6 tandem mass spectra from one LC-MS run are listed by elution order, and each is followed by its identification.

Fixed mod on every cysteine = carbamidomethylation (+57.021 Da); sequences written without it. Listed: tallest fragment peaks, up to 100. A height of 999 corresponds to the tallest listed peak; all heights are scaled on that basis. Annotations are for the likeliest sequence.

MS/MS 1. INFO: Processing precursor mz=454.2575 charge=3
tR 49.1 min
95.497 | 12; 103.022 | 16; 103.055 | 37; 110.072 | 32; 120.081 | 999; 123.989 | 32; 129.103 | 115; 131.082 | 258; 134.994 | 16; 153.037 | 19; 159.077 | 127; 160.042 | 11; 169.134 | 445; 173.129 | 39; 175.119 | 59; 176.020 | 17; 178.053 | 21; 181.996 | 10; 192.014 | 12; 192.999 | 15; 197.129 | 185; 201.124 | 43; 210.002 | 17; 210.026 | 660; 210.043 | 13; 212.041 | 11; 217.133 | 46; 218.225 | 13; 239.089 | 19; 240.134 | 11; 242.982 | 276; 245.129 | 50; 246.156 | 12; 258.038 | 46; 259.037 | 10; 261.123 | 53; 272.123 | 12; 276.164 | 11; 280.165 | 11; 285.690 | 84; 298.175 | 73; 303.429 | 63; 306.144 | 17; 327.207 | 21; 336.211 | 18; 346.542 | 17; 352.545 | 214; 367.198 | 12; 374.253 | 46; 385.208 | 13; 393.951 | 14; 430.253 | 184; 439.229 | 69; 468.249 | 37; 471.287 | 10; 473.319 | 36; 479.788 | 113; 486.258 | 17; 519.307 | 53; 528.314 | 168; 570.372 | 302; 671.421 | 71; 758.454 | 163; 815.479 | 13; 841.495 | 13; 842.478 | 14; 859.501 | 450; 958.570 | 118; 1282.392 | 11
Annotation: y1 = 175.119 | y2 = 246.156 | y3 = 374.253 | y4 = 473.319 | y5 = 570.372 | y5(2+) = 285.690 | y6 = 671.421 | y6(2+) = 336.211 | y7 = 758.454 | y8 = 859.501 | y8(2+) = 430.253 | y9 = 958.570 | y9(2+) = 479.788 | y10(2+) = 528.314 | y10(3+) = 352.545 | b2 = 159.077 | b3 = 306.144 | y6-H2O(2+) = 327.207 | y8-H2O = 841.495 | y8-NH3 = 842.478 | y10-H2O(2+) = 519.307 | a2 = 131.082 | internal PV-CO = 169.134 | internal VT-CO = 173.129 | internal PV = 197.129 | internal VT = 201.124 | internal FP-CO = 217.133 | internal FP = 245.129 | internal PVT-H2O = 280.165 | internal PVT = 298.175 | internal PVTS = 385.208 | internal PVTST = 486.258 | Imm-F = 120.081
Interpretation: SAFPVTSTPVKAR
Confidence: 99%
Other possibilities: none found
Chemical formula: C61H101N17O18 | Precursor error: -0.3 ppm | Matched intensity: 72% | Order not fixed by the main ion series: S1-A2

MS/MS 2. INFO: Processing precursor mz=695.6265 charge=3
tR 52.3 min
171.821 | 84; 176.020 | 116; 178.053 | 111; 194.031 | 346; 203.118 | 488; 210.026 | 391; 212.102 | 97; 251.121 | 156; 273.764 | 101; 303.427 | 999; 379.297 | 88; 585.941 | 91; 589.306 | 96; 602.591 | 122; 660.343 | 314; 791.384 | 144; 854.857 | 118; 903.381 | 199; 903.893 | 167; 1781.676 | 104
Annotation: y5 = 589.306 | y6 = 660.343 | y7 = 791.384 | y15(2+) = 854.857 | y16(2+) = 903.381 | y16(3+) = 602.591 | a2 = 251.121
Interpretation: FMPNDADDYSHMATANQR selected as M+1
Confidence: 90%
Other possibilities: none found
Chemical formula: C86H126N26O31S2 | Matched intensity: 27% | Protein match: Ubiquitin-like protease family profile domain-containing protein (Dvir\GJ18697, B4M293) | Taxon: Drosophila virilis | Order not fixed by the main ion series: F1-M2, N4-H11, T14-R18

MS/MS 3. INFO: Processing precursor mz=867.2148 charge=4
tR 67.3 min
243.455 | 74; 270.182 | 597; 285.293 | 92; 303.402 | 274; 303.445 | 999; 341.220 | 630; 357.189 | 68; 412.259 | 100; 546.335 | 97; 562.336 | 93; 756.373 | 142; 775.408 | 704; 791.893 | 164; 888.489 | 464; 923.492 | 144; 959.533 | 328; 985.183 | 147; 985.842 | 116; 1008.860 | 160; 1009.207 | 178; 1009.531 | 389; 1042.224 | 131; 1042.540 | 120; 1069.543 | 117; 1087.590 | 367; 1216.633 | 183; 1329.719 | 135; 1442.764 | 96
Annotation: y5 = 546.335 | y8 = 775.408 | y9 = 888.489 | y10 = 959.533 | y11 = 1087.590 | y12 = 1216.633 | y13 = 1329.719 | y30(3+) = 985.183 | y31(3+) = 1008.860 | b3 = 270.182 | b4 = 341.220
Interpretation: AVVAVAGEGGAASNHKEALAFAILEQAIGGDAATKR selected as M+2
Confidence: 85%
Other possibilities: something unlisted (15%)
Chemical formula: C150H247N45O49 | Matched intensity: 54% | Protein match: Uncharacterized protein (Dvir\GJ12803, B4LB41) | Taxon: Drosophila virilis | Order not fixed by the main ion series: A1-V3, G7-I23, G29-D31, A32-R36

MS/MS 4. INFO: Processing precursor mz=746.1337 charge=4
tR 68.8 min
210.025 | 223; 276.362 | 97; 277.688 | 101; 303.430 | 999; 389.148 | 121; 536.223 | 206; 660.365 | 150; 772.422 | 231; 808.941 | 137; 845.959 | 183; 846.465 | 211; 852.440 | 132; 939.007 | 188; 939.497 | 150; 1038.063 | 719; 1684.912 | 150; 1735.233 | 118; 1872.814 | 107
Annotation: y5 = 660.365 | y13(2+) = 772.422 | y14(2+) = 845.959 | y16(2+) = 939.007 | y18(2+) = 1038.063 | b3 = 389.148 | y14(2+) isotope = 846.465
Interpretation: IDCFLEQPTSVFGETLKQQVEDRLK selected as M+1
Confidence: 90%
Other possibilities: none found
Chemical formula: C131H210N34O43S | Matched intensity: 43% | Protein match: Nucleolar protein 56 (Dvir\GJ22835, B4LXU2) | Taxon: Drosophila virilis | Order not fixed by the main ion series: I1-C3, F4-Q7, P8-T9, S10-V11, G13-V20, E21-K25

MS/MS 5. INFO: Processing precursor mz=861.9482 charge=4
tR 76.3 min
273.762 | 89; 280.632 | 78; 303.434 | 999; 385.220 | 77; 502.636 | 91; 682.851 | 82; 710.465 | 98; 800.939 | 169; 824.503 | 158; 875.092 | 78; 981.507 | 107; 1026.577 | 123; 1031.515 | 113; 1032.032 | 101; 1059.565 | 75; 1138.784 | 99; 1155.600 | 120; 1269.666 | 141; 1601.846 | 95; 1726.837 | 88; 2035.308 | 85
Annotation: y14(2+) = 800.939 | y18(2+) = 1031.515 | b3 = 385.220 | b6 = 710.465 | b7 = 824.503 | b9 = 1026.577 | b10 = 1155.600 | b11 = 1269.666
Interpretation: DLRLVLNMAENLDQSMPVTSITNEVFKHTK selected as M+1
Confidence: 90%
Other possibilities: none found
Chemical formula: C149H247N41O48S2 | Matched intensity: 33% | Protein match: Cytokine-like nuclear factor N-PAC (Dvir\GJ17926, A0A0Q9W7W0) | Taxon: Drosophila virilis | Order not fixed by the main ion series: D1-R3, L4-L6, M8-A9, D13-M16, P17-K30

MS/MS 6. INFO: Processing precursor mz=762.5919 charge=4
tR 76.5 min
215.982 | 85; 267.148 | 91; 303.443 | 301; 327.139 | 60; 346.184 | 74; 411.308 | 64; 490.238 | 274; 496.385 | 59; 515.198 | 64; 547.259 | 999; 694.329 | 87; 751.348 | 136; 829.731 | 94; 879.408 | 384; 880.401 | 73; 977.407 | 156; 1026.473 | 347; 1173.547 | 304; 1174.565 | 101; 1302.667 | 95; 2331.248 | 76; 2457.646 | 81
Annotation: y4 = 346.184 | y6 = 490.238 | y7 = 547.259 | y8 = 694.329 | y9 = 751.348 | y11 = 879.408 | y12 = 1026.473 | y13 = 1173.547 | b10 = 977.407
Interpretation: GGADSGDFRNPMDFFEKFFGAGFGGSGGGR selected as M+3
Confidence: 90%
Other possibilities: none found
Chemical formula: C135H186N38O42S | Matched intensity: 69% | Protein match: Uncharacterized protein (Dvir\GJ10422, B4M6B5) | Taxon: Drosophila virilis | Order not fixed by the main ion series: G1-N10, P11-K17, G20-A21, G25-S26, G27-R30

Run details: Sample source (organism): Drosophila virilis. The study asks how the dosage compensation complex selects X-chromosome binding sites in Drosophila virilis compared with D. melanogaster. FLAG-tagged virilis MSL2 was affinity-purified and its interacting proteins identified by label-free mass spectrometry against FLAG-only control pull-downs, with 4 biological replicates each. The sample: treatment: FLAG pull-down of MSL2vir-FLAG; extract: anti-FLAG affinity purification, on-bead tryptic digest. Proteins were cut into peptides with trypsin. Instrument: Q Exactive HF; fragmentation: HCD.